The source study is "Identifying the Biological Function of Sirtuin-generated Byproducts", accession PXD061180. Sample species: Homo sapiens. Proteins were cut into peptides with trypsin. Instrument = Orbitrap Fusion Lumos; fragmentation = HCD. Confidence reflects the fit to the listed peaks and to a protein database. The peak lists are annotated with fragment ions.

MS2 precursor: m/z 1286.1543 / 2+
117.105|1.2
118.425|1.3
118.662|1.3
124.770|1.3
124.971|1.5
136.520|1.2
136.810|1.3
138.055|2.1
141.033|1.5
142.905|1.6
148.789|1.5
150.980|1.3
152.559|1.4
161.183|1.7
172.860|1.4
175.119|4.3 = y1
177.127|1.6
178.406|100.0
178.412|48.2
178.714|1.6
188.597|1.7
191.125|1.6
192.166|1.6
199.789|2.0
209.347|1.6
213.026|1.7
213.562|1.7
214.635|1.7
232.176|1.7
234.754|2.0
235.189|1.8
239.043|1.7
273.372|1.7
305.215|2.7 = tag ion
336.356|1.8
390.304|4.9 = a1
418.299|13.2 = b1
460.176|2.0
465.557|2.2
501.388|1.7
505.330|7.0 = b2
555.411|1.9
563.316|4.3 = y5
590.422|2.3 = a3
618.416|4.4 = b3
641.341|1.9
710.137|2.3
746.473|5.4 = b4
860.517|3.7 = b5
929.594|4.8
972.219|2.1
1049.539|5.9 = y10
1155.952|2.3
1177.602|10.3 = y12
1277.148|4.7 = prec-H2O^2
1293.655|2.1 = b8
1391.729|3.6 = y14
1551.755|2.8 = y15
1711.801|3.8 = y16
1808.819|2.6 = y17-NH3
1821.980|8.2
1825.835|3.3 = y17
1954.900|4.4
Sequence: [TMTpro]-LSLQNC[Carbamidomethyl]C[Carbamidomethyl]LTGAGC[Carbamidomethyl]GVLSSTLR, confident
Elemental formula: C99[13C]7H184N30[15N]2O35S3; Monoisotopic mass: 2570.2940 Da; Intensity explained: 28%; Protein match: Ribonuclease inhibitor (RNH1, P13489); Position in protein: 90-110; Species: Homo sapiens; Measured neutral mass: 2570.294 Da; Stretches of unproven order: G10-A11, G12-L16, S17-L20